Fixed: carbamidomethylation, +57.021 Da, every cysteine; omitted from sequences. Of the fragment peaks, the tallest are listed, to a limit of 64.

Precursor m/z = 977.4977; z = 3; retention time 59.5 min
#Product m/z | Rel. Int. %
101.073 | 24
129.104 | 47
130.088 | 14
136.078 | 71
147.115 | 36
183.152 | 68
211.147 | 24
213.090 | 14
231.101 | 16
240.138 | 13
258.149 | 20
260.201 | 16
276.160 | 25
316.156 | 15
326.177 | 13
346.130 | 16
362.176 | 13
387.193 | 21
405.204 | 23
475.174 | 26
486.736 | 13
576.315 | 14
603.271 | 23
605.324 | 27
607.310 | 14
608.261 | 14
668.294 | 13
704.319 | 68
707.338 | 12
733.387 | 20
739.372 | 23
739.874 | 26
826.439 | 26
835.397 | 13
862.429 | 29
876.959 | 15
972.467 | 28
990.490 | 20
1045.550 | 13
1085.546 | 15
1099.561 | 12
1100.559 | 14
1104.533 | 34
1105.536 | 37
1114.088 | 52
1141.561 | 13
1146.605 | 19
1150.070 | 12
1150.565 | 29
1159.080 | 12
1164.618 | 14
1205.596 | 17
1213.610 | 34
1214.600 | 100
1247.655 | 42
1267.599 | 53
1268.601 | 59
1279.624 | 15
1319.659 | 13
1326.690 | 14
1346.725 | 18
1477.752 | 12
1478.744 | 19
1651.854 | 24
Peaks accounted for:
mz,ion
147.115,y1
260.201,y2
835.397,y7
972.467,y8
486.736,y8++
1085.546,y9
1213.610,y11
607.310,y11++
1326.690,y12
1651.854,y15
826.439,y15++
876.959,y16++
1114.088,y20++
1164.618,y21++
231.101,b2
346.130,b3
475.174,b4
603.271,b5
704.319,b6
1279.624,b11
129.104,y1-H2O
130.088,y1-NH3
213.090,b2-H2O
326.177,PDI internal
362.176,TPY internal
576.315,PYTIT internal
136.078,immonium Y
Best match: TEDEKTPYTITPDILGALHEDEAMLK (very high, 99%)
Share of listed intensity explained: 41% | Cleavages seen: 14 of 25 | Order not shown by the fragments: T1-E2, P7-I10, P12-I14, G16-A17, E20-M24
Likely co-fragmented peptide: LSDYEVTTDELDAIIEK/2 at m/z 977.49, with y2 276.160, b3 316.156, b5 608.261, b6 707.338, y9 1045.550, y10 1146.605, y11 1247.655, y12 1346.725

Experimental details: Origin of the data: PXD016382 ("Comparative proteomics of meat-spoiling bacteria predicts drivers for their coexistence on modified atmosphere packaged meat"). Conditions of this sample: material: bacterial cells; medium: meat simulation medium; time: exponential growth phase. The enzyme used for digestion was trypsin. Data were collected with HCD fragmentation on Q Exactive HF-X.